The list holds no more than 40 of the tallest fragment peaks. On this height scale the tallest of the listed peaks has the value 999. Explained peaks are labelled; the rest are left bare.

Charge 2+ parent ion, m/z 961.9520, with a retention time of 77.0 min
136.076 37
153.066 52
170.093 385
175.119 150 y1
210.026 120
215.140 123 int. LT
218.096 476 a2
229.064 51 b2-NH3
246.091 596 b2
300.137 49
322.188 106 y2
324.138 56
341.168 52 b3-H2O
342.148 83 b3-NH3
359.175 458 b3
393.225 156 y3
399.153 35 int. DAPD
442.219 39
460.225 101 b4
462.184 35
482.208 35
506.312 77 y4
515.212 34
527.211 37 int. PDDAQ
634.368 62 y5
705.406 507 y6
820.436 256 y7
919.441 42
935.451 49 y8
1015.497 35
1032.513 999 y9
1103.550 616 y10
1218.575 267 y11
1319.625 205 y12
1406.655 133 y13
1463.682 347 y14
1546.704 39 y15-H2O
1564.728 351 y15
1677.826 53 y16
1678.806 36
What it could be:
1. NMLTGSTDAPDDAQLAFR, probability 0.99
PTMs: none
Molecular formula: C80H127N23O30S
Error: +2.8 ppm
Explained intensity: 87%
Protein: Zinc knuckle domain-containing protein (BN1205_104640, V4Z8W6)
Organism: Toxoplasma gondii
Neutral mass: 1921.889 Da

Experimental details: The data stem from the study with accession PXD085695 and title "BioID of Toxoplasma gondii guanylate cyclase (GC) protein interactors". Sample: Toxoplasma gondii RH. Tachyzoites grown in HFF with 160 µM biotin for 18 h, lysed in RIPA; streptavidin magnetic bead capture, stringent washes, on-bead trypsin digestion; nanoLC-MS/MS on CSH C18 (2 h gradient), Q Exactive HF. The sample was digested using trypsin.